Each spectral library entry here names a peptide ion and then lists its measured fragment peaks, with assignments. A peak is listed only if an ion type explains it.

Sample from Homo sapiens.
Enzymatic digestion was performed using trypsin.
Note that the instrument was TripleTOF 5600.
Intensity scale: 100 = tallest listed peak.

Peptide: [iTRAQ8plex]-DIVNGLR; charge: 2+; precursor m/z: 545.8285
158.094 15 y1-NH3
175.118 64 y1
271.173 9 y2-NH3
305.213 29 tag ion
328.196 11 y3-NH3
420.239 100 b1
533.323 23 b2
558.343 13 y5
632.389 27 b3
671.427 58 y6
746.423 12 b4
803.454 20 b5
Estimated confidence: 98%